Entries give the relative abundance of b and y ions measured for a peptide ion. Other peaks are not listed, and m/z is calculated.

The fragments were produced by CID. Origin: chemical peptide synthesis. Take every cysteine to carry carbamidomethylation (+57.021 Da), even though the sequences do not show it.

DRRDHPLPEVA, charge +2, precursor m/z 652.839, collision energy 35
595.325,100.0 "y10^2"
608.315,44.0 "b10^2"
543.263,43.0 "b4"
558.781,42.0 "b9^2"
762.414,42.0 "y7"
625.356,27.0 "y6"
415.219,23.0 "y4"
272.135,20.0 "b2"
428.236,11.0 "b3"
439.224,10.0 "y8^2"
528.303,8.0 "y5"
445.733,7.0 "b7^2"
494.260,6.0 "b8^2"
680.322,6.0 "b5"
877.441,5.0 "y8"
318.166,3.0 "y3"
340.665,3.0 "b5^2"
777.375,3.0 "b6"
890.459,3.0 "b7"
381.711,2.0 "y7^2"
517.275,2.0 "y9^2"
1033.542,2.0 "y9"

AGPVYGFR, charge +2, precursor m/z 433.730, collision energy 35
369.700,100.0 "y6^2"
542.272,30.0 "y4"
379.209,20.0 "y3"
488.250,14.0 "b5"
325.187,10.0 "b4"
398.211,7.0 "y7^2"
641.341,4.0 "y5"
226.119,3.0 "b3"
738.393,3.0 "y6"
322.187,2.0 "y2"
545.272,1.0 "b6"

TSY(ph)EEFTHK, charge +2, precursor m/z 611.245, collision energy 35
517.205,100.0 "y7^2"
561.159,95.0 "b4"
1033.403,64.0 "y7"
532.288,47.0 "y4"
790.373,44.0 "y6"
661.330,37.0 "y5"
385.219,28.0 "y3"
1075.377,21.0 "b8"
690.202,16.0 "b5"
284.172,10.0 "y2"
266.648,9.0 "y4^2"
432.117,9.0 "b3"
189.087,7.0 "b2"
837.270,7.0 "b6"
1120.435,6.0 "y8"
538.192,5.0 "b8^2"
560.721,5.0 "y8^2"
331.169,4.0 "y5^2"
938.318,4.0 "b7"
395.690,3.0 "y6^2"

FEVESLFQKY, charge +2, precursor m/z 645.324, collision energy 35
1013.530,100.0 "y8"
277.118,70.0 "b2"
785.419,59.0 "y6"
914.462,57.0 "y7"
585.303,52.0 "y4"
980.472,43.0 "b8"
705.345,36.0 "b6"
310.176,31.0 "y2"
505.229,24.0 "b4"
1108.567,23.0 "b9"
376.187,22.0 "b3"
852.414,17.0 "b7"
438.235,15.0 "y3"
698.387,15.0 "y5"
507.269,9.0 "y8^2"
554.787,8.0 "b9^2"
592.261,6.0 "b5"
1142.573,4.0 "y9"
571.790,2.0 "y9^2"